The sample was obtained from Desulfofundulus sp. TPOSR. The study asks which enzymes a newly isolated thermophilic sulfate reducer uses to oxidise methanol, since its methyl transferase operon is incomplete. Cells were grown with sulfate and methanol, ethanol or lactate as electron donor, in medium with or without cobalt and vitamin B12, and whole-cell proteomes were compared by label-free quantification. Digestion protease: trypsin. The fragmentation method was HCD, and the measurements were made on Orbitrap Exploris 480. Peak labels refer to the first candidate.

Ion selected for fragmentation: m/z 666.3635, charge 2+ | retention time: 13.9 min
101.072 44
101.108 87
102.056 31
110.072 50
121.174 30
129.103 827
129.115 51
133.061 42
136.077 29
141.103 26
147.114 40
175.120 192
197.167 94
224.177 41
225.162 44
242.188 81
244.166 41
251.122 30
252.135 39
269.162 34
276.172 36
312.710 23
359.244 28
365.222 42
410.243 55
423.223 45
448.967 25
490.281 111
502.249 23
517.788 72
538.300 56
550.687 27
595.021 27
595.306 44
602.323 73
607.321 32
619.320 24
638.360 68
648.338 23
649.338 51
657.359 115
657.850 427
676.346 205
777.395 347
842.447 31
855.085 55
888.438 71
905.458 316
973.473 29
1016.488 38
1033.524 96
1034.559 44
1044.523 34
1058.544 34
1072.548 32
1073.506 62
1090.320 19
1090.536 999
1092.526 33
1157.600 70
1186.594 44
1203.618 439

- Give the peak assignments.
  175.120 -> y1, 359.244 -> y3, 490.281 -> y4, 619.320 -> y5, 676.346 -> y6, 777.395 -> y7, 905.458 -> y8, 1033.524 -> y9, 1090.536 -> y10, 1203.618 -> y11, 602.323 -> y11^2, 242.188 -> b2, 842.447 -> b8, 973.473 -> b9, 1044.523 -> b10, 1157.600 -> b11, 888.438 -> y8-NH3, 1016.488 -> y9-NH3, 1073.506 -> y10-NH3, 1186.594 -> y11-NH3, 224.177 -> b2-H2O, 225.162 -> b2-NH3, 410.243 -> b4-NH3, 538.300 -> b5-NH3, 638.360 -> b6-H2O, 101.108 -> a1, 657.359 -> precursor-H2O^2, 657.850 -> precursor-NH3^2, 101.072 -> Q immonium, 102.056 -> E immonium, 129.115 -> R immonium

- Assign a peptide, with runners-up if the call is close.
  KLGQQTGEMALR (almost certain)

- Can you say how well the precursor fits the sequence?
  Taking 666.3586 as the calculated m/z, the error equals +7.3 ppm.

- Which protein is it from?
  Putative ABC transport system substrate-binding protein (SAMN02745219_02680, A0A1M6JRJ3, Desulfofundulus thermosubterraneus), residues 272 to 283.

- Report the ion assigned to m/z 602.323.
  The peak at m/z 602.323 is y11^2: the last 11 residues (LGQQTGEMALR), charge 2+.

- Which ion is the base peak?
  What appears at m/z 1090.536 is y10, namely the last 10 residues (GQQTGEMALR), charge 1+.